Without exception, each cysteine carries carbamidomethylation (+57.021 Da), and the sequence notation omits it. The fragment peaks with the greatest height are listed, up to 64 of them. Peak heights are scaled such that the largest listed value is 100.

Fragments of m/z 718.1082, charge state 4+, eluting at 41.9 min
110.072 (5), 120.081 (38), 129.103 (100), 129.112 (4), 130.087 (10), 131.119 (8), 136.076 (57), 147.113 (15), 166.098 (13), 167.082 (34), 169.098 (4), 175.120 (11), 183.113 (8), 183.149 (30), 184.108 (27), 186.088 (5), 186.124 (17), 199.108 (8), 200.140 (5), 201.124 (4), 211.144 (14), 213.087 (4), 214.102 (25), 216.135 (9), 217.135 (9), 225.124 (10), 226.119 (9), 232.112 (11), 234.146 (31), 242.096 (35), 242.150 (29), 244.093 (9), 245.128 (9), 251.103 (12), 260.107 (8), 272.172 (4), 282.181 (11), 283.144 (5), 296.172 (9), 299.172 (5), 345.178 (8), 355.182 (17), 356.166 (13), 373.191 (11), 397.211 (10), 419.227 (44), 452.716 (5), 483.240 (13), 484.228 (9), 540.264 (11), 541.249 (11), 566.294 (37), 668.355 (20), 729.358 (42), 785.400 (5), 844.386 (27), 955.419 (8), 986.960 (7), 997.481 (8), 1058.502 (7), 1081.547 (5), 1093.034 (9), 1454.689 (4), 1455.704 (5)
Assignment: QMLQGKPLADTMRPDTLQDYFGQSK picked at isotope +1 (confidence 90%)
Modified residues: none
Chemical formula: C124H198N34O40S2
Calculated monoisotopic mass: 2867.3946 Da
Intensity explained: 73%
Bond coverage: 9 of 24
Species: Homo sapiens
Residues the ladder does not order: Q1-M2, Q4-L8, A9-Q18, G22-Q23
Peak assignments:
110.072 5 n/a
120.081 38 Imm-F
129.103 100 y1-18
129.112 4 n/a
130.087 10 y1-17
131.119 8 n/a
136.076 57 Imm-Y
147.113 15 y1
166.098 13 n/a
167.082 34 n/a
169.098 4 n/a
175.120 11 n/a
183.113 8 n/a
183.149 30 int PL-28
184.108 27 n/a
186.088 5 int QG
186.124 17 int GK
199.108 8 n/a
200.140 5 n/a
201.124 4 n/a
211.144 14 int PL
213.087 4 int PD
214.102 25 n/a
216.135 9 y2-18
217.135 9 n/a
225.124 10 n/a
226.119 9 n/a
232.112 11 a2
234.146 31 y2
242.096 35 b2-18
242.150 29 int LQ
244.093 9 int QD
245.128 9 n/a
251.103 12 n/a
260.107 8 b2
272.172 4 n/a
282.181 11 int PLA
283.144 5 n/a
296.172 9 n/a
299.172 5 int LQG
345.178 8 y3-17
355.182 17 b3-18
356.166 13 b3-17
373.191 11 b3
397.211 10 int PLAD
419.227 44 y4
452.716 5 n/a
483.240 13 b4-18
484.228 9 b4-17
540.264 11 b5-18
541.249 11 b5-17
566.294 37 y5
668.355 20 b6-18
729.358 42 y6
785.400 5 n/a
844.386 27 y7
955.419 8 y8-17
986.960 7 y17^2
997.481 8 n/a
1058.502 7 n/a
1081.547 5 n/a
1093.034 9 n/a
1454.689 4 n/a
1455.704 5 n/a

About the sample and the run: The sample was sourced from Homo sapiens. Peptides were produced with trypsin as the protease. Fragmentation was carried out by HCD.